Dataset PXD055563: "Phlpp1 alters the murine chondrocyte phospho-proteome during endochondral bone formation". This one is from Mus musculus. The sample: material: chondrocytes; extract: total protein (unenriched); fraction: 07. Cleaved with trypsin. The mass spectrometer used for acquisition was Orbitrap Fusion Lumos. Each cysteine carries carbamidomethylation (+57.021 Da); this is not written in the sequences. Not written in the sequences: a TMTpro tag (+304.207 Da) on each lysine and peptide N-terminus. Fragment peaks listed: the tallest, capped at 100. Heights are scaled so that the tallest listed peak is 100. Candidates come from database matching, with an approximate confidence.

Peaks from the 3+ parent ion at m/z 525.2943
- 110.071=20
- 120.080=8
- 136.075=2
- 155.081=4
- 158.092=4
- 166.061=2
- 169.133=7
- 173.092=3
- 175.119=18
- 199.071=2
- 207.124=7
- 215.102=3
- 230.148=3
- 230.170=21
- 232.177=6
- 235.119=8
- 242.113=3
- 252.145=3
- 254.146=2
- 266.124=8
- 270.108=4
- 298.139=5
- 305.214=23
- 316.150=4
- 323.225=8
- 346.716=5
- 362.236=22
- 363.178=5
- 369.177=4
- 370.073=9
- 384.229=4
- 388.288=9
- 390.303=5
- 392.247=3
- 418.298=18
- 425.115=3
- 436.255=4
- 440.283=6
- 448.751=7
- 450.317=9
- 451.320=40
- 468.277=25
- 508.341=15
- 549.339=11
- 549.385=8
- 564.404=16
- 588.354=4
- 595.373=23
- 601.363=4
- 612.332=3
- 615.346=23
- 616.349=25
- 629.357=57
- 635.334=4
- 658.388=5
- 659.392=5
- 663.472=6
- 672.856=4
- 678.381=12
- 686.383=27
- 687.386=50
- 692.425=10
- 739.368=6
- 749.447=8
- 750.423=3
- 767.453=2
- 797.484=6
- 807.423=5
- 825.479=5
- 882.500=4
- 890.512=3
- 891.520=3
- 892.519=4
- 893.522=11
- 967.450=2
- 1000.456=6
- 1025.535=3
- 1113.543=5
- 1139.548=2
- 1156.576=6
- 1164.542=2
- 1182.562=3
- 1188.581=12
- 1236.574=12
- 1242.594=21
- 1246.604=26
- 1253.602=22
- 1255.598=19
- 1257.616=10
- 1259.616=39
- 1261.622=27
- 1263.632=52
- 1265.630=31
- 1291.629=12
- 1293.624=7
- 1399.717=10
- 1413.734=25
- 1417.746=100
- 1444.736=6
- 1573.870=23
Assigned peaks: y(1)-NH3 (158.092) | y(1) (175.119) | cleaved tag (305.214) | y(3)^2 (384.229) | a(1) (390.303) | b(1) (418.298) | y(4)^2 (448.751) | b(2) (549.339) | b(3) (678.381) | y(3)-NH3 (750.423) | y(3) (767.453) | b(4) (807.423) | b(5) (967.450) | y(5) (1025.535) | y(6)-NH3 (1139.548) | y(6) (1156.576) | precursor (1573.870)
Best hit: LMEECKR (prob. 90%)
Modified residues: only the fixed ones; Chemical formula: C54[13C]14H118N14[15N]4O19S2; Protein's organism: Mus musculus